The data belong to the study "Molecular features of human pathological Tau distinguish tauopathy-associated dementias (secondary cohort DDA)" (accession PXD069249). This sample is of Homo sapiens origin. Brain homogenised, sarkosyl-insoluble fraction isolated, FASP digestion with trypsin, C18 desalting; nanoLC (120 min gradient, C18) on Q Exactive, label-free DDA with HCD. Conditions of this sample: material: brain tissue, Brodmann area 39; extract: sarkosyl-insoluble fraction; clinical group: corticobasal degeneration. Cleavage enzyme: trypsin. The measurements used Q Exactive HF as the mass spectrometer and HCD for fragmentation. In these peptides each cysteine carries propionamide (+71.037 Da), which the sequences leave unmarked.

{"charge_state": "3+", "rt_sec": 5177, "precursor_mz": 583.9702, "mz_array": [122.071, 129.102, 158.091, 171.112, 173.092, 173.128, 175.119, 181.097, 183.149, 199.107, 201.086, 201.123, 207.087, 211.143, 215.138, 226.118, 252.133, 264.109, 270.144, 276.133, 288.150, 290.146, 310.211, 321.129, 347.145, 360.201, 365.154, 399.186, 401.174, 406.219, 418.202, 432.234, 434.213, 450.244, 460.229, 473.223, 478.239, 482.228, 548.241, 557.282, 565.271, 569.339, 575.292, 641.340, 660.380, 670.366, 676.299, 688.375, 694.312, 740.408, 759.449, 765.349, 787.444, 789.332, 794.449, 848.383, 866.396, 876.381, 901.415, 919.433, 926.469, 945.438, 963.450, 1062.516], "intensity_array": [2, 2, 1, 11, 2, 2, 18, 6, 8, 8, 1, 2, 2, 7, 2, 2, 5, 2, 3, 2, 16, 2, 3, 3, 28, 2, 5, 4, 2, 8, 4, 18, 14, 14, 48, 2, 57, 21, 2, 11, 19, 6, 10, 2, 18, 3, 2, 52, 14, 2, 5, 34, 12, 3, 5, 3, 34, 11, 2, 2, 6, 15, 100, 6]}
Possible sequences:
* GVM(ox)GTILTM(ox)VRTEGPR (0.60)
* anything else (0.40)
Annotation:
688.375 b7
175.119 y1
660.380 a7
557.282 b6-H2O
575.292 b6
1062.516 y9
670.366 b7-H2O
129.102 a2
276.133 a3
158.091 y1-NH3